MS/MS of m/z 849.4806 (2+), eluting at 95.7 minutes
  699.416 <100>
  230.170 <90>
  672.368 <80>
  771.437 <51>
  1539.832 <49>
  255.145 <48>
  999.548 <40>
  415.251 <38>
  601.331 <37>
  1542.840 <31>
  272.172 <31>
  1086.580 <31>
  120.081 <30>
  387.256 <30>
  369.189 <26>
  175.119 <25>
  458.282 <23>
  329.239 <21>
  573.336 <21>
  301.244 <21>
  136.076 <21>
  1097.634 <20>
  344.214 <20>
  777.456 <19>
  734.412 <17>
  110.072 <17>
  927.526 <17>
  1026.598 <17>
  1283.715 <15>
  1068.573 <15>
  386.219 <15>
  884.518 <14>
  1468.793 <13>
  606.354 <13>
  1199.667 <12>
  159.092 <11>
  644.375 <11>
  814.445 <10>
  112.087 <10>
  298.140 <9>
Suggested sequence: [TMT6plex]-GGAWAVLDSLINPR, firm, 99%
Modifications: a TMT 6/10/11-plex tag on the N-terminus
Calculated mass: 1696.9463 Da
Matched intensity: 75%
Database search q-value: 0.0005
Protein match: Acetyl-CoA carboxylase, isoform A (Acc, A1Z784)
Protein's organism: Drosophila melanogaster
Measured neutral mass: 1696.947 Da
Residues the ladder does not order: G1-G2
Assignments:
ion	m/z
y1	175.119
y2	272.172
y3	386.219
y6	699.416
y7	814.445
y8	927.526
y9	1026.598
y10	1097.634
y11	1283.715
b2	344.214
b3	415.251
b4	601.331
b5	672.368
b6	771.437
b7	884.518
b8	999.548
b9	1086.580
b10	1199.667
y2-17	255.145
y3-17	369.189
b9-18	1068.573
a3	387.256
a4	573.336
a5	644.375
imm. R-17	112.087
imm. W	159.092
tag ion	230.170

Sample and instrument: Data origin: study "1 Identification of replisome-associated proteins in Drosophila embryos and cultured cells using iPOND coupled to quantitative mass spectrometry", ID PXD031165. Taxon: Drosophila melanogaster. Recorded for this sample: extract: iPOND streptavidin pull-down of EdU-labelled nascent chromatin; multiplexed conditions: EdU pulse and thymidine chase replicates. Digestion was done with trypsin. The method of fragmentation was HCD.